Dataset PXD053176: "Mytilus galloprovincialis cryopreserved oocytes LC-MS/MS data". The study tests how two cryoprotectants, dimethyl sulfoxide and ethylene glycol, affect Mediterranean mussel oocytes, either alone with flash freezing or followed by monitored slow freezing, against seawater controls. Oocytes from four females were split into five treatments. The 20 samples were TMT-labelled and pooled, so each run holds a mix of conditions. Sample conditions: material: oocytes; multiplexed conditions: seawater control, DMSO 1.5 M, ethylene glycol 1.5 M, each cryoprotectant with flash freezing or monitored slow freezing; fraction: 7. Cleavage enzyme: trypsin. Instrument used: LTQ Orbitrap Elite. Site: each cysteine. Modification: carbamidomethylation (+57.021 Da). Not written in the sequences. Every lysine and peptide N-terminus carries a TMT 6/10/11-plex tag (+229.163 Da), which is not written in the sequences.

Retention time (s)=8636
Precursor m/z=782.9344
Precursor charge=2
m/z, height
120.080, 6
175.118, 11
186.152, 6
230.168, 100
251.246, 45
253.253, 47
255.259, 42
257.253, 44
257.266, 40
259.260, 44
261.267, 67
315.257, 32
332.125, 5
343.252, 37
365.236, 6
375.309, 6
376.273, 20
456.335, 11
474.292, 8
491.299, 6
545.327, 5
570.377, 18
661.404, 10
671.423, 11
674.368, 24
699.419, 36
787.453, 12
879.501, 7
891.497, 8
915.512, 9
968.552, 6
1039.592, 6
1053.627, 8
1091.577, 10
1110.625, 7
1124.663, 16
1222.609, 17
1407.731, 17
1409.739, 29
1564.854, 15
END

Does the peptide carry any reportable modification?
No.

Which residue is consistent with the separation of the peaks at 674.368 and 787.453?
The gap is 113.085, which matches leucine or isoleucine (L/I), residue mass 113.084.

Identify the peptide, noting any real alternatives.
  IMAEIQFQSLR | 99%

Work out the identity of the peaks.
imm. F (120.080), y1 (175.118), cleaved tag (230.168), a1 (315.257), MAE internal (332.125), b1 (343.252), b2 (474.292), b3 (545.327), b4 (674.368), b5 (787.453), y7 (891.497), b6 (915.512), y9 (1091.577), y10 (1222.609), p (1564.854)

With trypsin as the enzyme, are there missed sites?
The peptide contains none.

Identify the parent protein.
Vitellogenin domain-containing protein (MGAL_10B060088, A0A8B6F476), residues 3174 to 3184.